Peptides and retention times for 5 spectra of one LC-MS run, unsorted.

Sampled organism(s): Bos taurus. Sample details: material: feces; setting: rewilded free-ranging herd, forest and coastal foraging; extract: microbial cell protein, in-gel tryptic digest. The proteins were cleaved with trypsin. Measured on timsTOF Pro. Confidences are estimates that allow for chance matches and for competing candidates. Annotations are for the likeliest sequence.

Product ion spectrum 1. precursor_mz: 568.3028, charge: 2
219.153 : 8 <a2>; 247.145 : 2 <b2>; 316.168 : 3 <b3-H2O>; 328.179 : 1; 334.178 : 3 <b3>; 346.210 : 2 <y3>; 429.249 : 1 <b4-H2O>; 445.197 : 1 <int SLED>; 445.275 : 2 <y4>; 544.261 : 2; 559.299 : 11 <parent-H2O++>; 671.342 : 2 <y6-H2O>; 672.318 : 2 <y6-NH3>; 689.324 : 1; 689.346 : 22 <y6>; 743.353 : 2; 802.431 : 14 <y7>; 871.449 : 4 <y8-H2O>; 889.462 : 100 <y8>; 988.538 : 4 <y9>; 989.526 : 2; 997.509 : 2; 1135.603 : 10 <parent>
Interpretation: FVSLEDVQAK
How sure: confident
Other possibilities: n/a
Recorded at 36.5 min

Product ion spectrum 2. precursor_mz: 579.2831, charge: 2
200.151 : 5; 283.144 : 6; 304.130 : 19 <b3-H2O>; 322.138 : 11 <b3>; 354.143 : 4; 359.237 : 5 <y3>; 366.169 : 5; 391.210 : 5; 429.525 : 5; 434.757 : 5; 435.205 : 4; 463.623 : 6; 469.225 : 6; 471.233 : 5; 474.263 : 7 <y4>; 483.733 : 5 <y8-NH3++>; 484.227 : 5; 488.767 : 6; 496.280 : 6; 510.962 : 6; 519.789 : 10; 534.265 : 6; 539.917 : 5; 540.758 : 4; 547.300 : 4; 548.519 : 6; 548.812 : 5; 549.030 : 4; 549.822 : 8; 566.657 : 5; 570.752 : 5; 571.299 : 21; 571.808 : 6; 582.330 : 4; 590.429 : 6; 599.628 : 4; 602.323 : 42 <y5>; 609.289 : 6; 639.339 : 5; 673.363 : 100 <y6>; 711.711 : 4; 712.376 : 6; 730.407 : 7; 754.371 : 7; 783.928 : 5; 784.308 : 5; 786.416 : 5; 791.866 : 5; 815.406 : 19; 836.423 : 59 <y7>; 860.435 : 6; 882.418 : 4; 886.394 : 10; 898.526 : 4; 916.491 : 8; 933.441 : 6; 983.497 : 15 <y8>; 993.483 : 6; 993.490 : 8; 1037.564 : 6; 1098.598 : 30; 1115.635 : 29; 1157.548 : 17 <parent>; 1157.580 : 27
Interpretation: SSFYAQDALR
How sure: confident
Other possibilities: n/a
Recorded at 30.7 min

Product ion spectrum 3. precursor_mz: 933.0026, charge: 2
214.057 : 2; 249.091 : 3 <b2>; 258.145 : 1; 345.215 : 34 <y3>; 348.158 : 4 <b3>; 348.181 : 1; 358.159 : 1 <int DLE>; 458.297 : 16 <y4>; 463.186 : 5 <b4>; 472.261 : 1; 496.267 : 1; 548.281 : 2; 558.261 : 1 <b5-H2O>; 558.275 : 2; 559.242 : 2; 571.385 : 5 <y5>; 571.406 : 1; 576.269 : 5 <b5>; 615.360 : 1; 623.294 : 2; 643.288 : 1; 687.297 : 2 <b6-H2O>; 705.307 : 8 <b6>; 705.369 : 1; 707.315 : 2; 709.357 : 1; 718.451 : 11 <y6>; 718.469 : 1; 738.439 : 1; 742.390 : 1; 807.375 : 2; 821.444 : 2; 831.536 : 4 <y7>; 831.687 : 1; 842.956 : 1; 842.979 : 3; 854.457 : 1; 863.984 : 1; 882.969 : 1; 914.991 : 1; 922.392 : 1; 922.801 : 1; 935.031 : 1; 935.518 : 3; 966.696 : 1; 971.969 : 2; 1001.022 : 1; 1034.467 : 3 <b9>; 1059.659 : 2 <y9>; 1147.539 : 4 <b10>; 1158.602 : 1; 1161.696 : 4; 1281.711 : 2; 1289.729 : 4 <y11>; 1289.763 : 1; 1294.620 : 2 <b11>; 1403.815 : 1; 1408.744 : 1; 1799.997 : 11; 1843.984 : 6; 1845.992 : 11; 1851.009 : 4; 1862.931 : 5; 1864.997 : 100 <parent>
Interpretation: TM[+15.9949]VDLETDILFLIPTK
How sure: confident
Other possibilities: n/a
Recorded at 79.9 min

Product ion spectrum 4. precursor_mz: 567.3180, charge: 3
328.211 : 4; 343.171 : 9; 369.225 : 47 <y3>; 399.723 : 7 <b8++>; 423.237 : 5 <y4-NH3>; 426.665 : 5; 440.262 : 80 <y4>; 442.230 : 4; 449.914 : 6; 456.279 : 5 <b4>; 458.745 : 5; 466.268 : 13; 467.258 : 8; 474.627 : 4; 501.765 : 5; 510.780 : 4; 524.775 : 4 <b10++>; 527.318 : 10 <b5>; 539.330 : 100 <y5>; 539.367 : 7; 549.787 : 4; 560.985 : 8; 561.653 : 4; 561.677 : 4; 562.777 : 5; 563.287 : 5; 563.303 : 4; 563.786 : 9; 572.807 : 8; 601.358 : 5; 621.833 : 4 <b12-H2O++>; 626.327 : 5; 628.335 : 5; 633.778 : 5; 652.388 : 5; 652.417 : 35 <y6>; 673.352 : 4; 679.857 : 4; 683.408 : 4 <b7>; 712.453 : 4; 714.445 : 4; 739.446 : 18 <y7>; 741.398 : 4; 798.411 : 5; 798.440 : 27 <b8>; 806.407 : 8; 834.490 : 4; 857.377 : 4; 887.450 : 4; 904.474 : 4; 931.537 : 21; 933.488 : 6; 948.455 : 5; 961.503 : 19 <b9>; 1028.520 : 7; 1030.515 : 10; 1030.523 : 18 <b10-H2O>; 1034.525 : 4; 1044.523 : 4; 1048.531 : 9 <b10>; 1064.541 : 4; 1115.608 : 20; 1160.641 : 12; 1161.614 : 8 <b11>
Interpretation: LDKVAGVDYSLVAPPR
How sure: confident
Other possibilities: n/a
Recorded at 44.2 min

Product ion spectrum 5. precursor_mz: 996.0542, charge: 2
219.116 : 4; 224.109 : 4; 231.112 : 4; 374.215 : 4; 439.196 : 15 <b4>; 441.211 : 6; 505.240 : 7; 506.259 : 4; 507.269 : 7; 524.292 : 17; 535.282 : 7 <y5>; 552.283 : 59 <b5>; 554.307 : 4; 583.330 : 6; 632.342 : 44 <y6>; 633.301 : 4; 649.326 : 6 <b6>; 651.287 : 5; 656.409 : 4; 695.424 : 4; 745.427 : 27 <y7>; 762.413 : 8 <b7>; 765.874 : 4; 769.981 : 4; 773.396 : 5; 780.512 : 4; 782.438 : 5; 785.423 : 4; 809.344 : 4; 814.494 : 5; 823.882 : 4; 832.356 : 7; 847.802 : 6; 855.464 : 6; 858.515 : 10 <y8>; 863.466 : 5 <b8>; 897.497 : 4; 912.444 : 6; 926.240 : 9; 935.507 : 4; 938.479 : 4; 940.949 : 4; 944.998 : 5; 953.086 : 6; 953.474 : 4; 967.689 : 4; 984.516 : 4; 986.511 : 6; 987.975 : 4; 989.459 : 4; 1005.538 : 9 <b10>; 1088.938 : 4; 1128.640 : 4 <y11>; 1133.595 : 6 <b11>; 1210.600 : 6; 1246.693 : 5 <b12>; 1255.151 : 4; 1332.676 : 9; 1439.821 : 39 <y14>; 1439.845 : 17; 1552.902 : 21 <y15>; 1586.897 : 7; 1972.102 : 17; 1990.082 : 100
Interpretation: GAFYLPITAAQILPALM[+15.9949]GK
How sure: confident
Other possibilities: n/a
Recorded at 80.2 min